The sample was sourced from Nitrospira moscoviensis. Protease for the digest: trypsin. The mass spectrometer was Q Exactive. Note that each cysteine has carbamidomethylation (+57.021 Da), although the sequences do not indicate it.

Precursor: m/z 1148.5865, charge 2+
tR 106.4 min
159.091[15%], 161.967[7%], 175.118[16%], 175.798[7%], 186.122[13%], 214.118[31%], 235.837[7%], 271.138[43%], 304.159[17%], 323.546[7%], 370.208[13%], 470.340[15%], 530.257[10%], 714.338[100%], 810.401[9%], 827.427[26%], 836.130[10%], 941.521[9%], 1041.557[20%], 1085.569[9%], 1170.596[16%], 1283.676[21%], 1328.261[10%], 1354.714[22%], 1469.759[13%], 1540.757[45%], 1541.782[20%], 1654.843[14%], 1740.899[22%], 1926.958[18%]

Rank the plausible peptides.
NVGVWSIADAIETLLPSPEER - almost certain

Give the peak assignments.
{"159.09": "imm W", "175.12": "y1", "186.12": "a2", "214.12": "b2", "271.14": "b3", "304.16": "y2", "370.21": "b4", "530.26": "y4", "714.34": "y6", "810.40": "b8-NH3", "827.43": "b8", "1041.56": "y9", "1170.60": "y10", "1283.68": "y11", "1354.71": "y12", "1469.76": "b14", "1540.76": "y14", "1740.90": "y16", "1926.96": "y17"}

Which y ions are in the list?
y1, y2, y4, y6, y9, y10, y11, y12, y14, y16 and y17.